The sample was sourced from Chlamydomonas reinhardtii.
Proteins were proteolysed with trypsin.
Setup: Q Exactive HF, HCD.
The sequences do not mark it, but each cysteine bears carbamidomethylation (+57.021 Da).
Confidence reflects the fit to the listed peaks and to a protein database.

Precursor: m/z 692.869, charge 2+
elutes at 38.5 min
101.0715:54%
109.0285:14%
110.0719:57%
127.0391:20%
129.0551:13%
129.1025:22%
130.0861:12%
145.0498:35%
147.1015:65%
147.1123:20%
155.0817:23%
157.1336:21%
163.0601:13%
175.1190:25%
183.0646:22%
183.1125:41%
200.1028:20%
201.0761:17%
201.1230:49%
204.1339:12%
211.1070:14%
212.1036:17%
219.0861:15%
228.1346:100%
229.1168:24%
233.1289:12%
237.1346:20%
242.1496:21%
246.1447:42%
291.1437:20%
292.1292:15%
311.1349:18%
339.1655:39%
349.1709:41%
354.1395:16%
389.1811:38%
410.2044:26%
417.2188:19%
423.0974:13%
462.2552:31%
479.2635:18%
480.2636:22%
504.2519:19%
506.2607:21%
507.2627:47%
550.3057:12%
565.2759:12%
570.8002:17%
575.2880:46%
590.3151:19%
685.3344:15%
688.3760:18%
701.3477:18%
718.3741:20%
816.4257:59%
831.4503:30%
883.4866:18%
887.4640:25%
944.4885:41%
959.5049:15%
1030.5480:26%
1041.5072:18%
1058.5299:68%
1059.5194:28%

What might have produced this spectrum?
AGVVNGAGAIASAGNR
ID confidence: 99%
Next best: none found

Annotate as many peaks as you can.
[(228.1346, "b3"), (1058.5299, "y12"), (816.4257, "y9"), (101.0715, "a2"), (575.2880, "y6"), (944.4885, "y11"), (887.4640, "y10"), (175.1190, "y1"), (242.1496, "internal GAI"), (200.1028, "internal AGA"), (504.2519, "y5"), (417.2188, "y4"), (688.3760, "y7"), (1041.5072, "y12-NH3")]